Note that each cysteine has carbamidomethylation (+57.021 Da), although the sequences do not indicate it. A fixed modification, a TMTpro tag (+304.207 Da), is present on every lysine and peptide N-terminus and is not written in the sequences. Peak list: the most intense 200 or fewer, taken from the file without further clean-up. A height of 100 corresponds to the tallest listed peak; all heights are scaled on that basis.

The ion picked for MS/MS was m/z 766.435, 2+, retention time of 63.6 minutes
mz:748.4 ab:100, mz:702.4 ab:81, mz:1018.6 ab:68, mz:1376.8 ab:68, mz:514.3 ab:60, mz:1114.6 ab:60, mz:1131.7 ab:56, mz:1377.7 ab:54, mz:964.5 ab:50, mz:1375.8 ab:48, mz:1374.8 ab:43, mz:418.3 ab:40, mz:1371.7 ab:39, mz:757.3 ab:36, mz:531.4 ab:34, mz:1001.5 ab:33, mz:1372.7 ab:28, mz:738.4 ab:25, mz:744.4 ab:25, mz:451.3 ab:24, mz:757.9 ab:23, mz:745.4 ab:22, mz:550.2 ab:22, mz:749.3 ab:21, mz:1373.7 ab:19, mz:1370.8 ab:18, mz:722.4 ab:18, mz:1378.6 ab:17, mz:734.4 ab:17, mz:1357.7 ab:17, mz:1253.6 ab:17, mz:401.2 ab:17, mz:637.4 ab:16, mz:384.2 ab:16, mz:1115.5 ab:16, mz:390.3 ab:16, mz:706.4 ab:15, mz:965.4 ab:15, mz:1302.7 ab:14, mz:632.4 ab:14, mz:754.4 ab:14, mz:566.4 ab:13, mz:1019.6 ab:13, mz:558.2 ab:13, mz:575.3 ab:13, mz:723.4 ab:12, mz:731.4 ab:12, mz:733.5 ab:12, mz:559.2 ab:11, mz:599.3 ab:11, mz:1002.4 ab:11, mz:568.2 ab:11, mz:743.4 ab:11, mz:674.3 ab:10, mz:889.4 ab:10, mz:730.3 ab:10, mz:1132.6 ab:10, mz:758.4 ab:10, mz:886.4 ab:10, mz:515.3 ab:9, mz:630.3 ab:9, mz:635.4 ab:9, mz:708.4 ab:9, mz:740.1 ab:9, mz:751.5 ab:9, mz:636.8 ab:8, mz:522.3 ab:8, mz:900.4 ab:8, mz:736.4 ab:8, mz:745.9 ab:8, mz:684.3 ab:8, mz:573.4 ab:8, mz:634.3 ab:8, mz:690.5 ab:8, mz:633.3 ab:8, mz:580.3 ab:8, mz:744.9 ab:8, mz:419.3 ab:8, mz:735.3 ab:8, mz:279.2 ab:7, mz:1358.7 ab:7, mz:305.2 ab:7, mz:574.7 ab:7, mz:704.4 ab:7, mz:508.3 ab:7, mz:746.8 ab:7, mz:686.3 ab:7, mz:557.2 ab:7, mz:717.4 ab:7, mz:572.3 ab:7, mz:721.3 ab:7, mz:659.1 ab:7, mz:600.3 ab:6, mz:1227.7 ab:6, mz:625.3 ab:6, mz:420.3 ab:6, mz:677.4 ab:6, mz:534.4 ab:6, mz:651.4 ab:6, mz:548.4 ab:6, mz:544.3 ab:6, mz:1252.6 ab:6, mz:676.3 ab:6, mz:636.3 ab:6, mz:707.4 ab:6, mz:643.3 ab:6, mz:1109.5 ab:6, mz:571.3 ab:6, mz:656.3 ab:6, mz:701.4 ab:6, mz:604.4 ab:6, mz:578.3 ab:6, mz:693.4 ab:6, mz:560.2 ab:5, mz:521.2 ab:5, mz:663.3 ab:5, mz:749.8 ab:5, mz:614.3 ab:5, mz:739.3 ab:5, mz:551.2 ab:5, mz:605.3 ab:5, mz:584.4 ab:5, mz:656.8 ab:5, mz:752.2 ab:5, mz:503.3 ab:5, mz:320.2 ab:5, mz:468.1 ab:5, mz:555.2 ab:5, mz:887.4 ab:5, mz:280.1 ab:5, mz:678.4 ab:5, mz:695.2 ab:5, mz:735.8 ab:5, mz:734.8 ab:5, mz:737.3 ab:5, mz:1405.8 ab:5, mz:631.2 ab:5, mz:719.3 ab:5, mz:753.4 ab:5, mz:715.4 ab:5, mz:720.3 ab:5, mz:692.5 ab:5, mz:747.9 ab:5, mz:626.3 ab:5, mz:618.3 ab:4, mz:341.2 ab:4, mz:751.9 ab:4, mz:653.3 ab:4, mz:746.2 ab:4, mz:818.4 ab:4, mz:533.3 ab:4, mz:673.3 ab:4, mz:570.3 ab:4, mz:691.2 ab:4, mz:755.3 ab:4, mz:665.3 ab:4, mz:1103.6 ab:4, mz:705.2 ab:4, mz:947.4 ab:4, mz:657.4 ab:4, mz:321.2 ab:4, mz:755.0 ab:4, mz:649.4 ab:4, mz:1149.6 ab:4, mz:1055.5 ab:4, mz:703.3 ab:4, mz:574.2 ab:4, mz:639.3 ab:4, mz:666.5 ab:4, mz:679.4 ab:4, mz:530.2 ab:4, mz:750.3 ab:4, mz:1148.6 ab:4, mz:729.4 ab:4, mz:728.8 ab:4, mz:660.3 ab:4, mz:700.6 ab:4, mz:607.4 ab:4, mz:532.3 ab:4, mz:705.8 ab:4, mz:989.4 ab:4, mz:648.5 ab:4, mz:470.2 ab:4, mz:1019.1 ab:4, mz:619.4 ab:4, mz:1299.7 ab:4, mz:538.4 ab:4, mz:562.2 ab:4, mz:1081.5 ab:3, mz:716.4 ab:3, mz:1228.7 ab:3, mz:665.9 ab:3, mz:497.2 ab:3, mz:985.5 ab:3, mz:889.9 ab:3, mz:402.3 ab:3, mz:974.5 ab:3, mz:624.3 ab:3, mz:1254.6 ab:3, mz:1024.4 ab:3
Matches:
* LITEQELPER: 99%
Modifications: only the fixed ones | Formula: C61[13C]7H115N15[15N]2O22 | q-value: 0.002 | Source protein: Dynamin-binding protein (DNMBP, Q6XZF7) | Residues: 595-604 | Taxon: Homo sapiens
Peak labels:
y3-NH3: 384.2
a1: 390.3
y3: 401.2
y3 13C: 402.3
b1: 418.3
b1 13C: 419.3
y4-NH3: 497.2
y4: 514.3
y4 13C: 515.3
b2: 531.4
b2 13C: 532.3
b3: 632.4
b3 13C: 633.3
a4: 733.5
y6-NH3: 754.4
p-H2O++: 757.3
b5: 889.4
y7: 900.4
y8: 1001.5
y8 13C: 1002.4
b6: 1018.6
y9: 1114.6
y9 13C: 1115.5
b7: 1131.7
b7 13C: 1132.6
b9: 1357.7
b9 13C: 1358.7

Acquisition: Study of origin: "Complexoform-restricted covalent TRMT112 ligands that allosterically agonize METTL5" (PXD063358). The sample derives from Homo sapiens. The protein sample was treated with trypsin for digestion. Fragmentation: CID. Fragment m/z values are accurate only to about 0.5.